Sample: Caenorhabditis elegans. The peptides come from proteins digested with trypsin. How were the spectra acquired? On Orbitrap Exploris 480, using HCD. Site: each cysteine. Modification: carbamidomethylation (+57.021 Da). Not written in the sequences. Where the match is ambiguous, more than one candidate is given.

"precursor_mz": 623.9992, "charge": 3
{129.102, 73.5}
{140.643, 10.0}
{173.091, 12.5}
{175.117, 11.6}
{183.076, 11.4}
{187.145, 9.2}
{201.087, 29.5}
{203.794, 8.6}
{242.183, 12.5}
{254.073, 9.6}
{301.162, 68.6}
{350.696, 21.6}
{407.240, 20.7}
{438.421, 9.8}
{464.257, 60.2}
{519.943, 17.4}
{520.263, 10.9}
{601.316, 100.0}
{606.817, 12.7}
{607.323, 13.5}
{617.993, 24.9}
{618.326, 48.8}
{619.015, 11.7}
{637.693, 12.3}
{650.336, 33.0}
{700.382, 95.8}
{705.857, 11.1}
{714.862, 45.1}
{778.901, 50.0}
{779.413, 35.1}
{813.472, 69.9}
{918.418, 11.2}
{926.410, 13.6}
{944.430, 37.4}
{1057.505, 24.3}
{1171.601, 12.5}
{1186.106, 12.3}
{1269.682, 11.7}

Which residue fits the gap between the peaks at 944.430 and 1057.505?
The residue mass of leucine or isoleucine (L/I) is 113.084, which matches the gap of 113.075.

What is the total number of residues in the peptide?
Peptide length = 17 residues.

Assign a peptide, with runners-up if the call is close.
EALKESGDNILVHAFAR
How sure: 99%
Also possible: none in contention

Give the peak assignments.
173.091	a2
175.117	y1
183.076	b2-H2O
201.087	b2
242.183	internal-LK
301.162	y5(2+)
350.696	y6(2+)
407.240	y7(2+)
464.257	y4
520.263	b10-H2O(2+)
601.316	y5
606.817	y11(2+)
607.323	y11(2+) isotope
617.993	precursor-H2O(3+)
618.326	precursor-NH3(3+)
650.336	y12(2+)
700.382	y6
705.857	y13-H2O(2+)
714.862	y13(2+)
778.901	y14(2+)
813.472	y7
926.410	b9-H2O
944.430	b9
1057.505	b10
1269.682	b12